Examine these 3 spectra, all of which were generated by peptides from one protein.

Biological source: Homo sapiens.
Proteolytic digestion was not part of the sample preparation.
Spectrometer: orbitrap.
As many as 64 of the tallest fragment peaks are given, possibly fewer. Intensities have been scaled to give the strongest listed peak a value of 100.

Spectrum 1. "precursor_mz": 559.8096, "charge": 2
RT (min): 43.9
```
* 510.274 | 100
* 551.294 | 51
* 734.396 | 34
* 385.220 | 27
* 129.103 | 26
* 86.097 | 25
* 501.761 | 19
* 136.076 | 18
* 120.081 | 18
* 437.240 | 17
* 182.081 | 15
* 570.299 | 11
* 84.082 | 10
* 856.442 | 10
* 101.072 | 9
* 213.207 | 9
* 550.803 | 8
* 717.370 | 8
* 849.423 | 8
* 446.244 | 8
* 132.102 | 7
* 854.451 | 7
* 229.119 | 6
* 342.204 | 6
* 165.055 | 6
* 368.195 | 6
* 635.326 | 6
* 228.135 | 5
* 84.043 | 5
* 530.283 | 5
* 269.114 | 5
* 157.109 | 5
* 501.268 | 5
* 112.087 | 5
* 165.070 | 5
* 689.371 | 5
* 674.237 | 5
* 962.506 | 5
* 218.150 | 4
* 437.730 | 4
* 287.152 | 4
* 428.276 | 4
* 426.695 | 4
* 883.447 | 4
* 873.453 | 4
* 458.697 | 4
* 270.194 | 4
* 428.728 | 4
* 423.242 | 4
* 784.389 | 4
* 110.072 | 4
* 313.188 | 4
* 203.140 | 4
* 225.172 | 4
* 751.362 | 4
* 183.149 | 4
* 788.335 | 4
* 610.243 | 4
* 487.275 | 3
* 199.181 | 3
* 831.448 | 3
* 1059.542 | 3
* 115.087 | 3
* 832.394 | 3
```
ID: RLDGQFRQV (confidence 99%)
Peak labels: precursor-NH3(2+) at 551.294, y6 at 734.396, b3 at 385.220, imm. L/I at 86.097, imm. F at 120.081, b7(2+) at 437.240, b5 at 570.299, b7-NH3 at 856.442, imm. Q at 101.072, precursor-H2O(2+) at 550.803, b6 at 717.370, y7 at 849.423, y2-NH3 at 229.119, b3-NH3 at 368.195, y2-H2O at 228.135, imm. Q-NH3 at 84.043, b8(2+) at 501.268, imm. R-NH3 at 112.087, a6 at 689.371, y8 at 962.506, b2 at 270.194, b7-NH3(2+) at 428.728, y7-NH3 at 832.394

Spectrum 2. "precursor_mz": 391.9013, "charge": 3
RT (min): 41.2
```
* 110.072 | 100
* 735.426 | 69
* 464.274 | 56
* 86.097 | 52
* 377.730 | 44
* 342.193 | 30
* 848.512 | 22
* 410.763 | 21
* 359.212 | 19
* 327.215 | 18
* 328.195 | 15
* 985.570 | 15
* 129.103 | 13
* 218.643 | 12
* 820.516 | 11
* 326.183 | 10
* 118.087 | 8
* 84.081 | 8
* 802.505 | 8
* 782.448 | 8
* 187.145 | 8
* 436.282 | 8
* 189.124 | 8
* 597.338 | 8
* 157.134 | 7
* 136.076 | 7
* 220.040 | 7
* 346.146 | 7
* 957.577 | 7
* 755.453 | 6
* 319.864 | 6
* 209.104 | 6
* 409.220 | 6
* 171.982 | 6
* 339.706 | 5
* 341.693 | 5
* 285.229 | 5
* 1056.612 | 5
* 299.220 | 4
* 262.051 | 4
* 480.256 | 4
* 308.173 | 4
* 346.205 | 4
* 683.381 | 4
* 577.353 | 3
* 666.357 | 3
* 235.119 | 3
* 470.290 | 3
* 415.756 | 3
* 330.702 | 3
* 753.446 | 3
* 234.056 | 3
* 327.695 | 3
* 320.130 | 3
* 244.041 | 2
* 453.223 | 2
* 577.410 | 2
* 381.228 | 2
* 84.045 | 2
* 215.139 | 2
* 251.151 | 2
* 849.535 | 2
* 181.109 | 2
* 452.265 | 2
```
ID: RVAHLTGIHAV (confidence 99%)
Peak labels: imm. H at 110.072, b7 at 735.426, b4 at 464.274, imm. L/I at 86.097, b8 at 848.512, b7-H2O(2+) at 359.212, b3 at 327.215, b9 at 985.570, a8 at 820.516, y3 at 326.183, y1 at 118.087, LT-CO internal at 187.145, a4 at 436.282, y2 at 189.124, y6 at 597.338, a9 at 957.577, AH internal at 209.104, HLTG internal at 409.220, b6(2+) at 339.706, b10 at 1056.612, a3 at 299.220, y3-H2O at 308.173, b5 at 577.353, b8-H2O(2+) at 415.756, b6-H2O(2+) at 330.702, LT internal at 215.139, HL internal at 251.151, AH-CO internal at 181.109

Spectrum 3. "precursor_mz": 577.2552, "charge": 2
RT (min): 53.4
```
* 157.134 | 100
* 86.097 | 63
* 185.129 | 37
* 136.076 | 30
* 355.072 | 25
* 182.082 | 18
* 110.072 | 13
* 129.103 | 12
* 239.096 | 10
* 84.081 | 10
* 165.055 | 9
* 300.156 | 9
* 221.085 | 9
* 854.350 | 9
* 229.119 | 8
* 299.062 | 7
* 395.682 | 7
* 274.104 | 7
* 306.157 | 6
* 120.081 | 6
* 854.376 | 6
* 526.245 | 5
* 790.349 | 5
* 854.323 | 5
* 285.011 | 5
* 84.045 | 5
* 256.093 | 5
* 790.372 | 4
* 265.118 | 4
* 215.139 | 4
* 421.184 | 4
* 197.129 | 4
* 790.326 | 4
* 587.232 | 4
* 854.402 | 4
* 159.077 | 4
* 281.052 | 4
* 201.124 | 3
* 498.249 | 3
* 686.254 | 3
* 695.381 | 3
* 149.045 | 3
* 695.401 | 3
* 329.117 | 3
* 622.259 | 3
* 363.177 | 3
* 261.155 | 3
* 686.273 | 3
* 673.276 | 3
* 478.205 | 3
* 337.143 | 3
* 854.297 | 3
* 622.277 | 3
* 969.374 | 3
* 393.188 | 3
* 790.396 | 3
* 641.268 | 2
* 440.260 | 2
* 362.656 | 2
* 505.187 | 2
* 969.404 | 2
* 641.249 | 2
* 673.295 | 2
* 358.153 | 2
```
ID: ALDPAHGYM[+15.9949]Y (confidence 99%)
Peak labels: a2 at 157.134, imm. L/I at 86.097, b2 at 185.129, imm. Y at 136.076, y1 at 182.082, imm. H at 110.072, b3 at 300.156, y7 at 854.350, LD internal at 229.119, PAH internal at 306.157, PAHGY internal at 526.245, y7-CH4SO at 790.349, y2-CH4SO at 265.118, DPAH internal at 421.184, LD-CO internal at 201.124, y2 at 329.117, y5-CH4SO at 622.259, PAHG internal at 363.177, PAHGYM[+15.9949] internal at 673.276, y8 at 969.374, HGYM[+15.9949] internal at 505.187, HGY internal at 358.153

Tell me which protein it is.
Low-density lipoprotein receptor-related protein 5 (LRP5, O75197).